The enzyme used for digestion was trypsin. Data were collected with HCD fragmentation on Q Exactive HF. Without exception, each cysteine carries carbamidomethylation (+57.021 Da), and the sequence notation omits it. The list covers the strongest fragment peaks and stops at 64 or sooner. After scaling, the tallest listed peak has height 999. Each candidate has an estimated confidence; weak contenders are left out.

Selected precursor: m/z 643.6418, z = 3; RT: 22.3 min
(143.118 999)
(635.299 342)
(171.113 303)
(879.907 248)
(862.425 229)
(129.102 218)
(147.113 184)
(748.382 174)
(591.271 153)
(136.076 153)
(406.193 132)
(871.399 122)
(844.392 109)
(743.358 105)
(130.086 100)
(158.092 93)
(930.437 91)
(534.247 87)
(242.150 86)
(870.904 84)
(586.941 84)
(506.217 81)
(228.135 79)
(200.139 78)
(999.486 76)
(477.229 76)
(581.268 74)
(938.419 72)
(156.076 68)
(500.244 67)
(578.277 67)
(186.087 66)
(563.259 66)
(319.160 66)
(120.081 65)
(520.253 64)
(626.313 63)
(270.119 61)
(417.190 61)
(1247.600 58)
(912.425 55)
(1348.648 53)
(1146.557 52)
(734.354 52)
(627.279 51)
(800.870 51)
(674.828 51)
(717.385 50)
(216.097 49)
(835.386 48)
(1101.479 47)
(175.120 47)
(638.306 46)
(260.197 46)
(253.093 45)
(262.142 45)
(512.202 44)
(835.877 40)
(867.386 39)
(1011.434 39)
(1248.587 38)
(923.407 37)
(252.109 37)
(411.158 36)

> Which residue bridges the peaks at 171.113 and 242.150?
The step is 71.037; alanine (A) has residue mass 71.037 and matches it.

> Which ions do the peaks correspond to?
147.11 y1 +K | 262.14 y2 +D | 319.16 y3 +G | 406.19 y4 +S | 477.23 y5 +A | 578.28 y6 +T | 635.30 y7 +G | 748.38 y8 +L | 862.43 y9 +N | 999.49 y10 +H | 500.24 y10++ | 1146.56 y11 +F | 1247.60 y12 +T | 1348.65 y13 +T | 674.83 y13++ | 743.36 y14++ +H | 800.87 y15++ +D | 844.39 y16++ +S | 879.91 y17++ +A | 586.94 y17+++ | 171.11 b2 +GI | 242.15 b3 +A | 581.27 b6 +SDH | 930.44 b9 +TTF | 534.25 b10++ +H | 591.27 b11++ +N | 129.10 y1-H2O | 130.09 y1-NH3 | 734.35 y14-H2O++ | 835.39 y16-H2O++ | 835.88 y16-NH3++ | 870.90 y17-H2O++ | 871.40 y17-NH3++ | 563.26 b6-H2O | 912.43 b9-H2O | 143.12 a2 | 200.14 internal-NL-CO | 216.10 internal-ASG | 228.14 internal-NL | 252.11 internal-HN | 253.09 internal-DH | 120.08 imm F

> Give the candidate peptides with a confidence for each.
GIASDHTTFHNLGTASGDK [99%]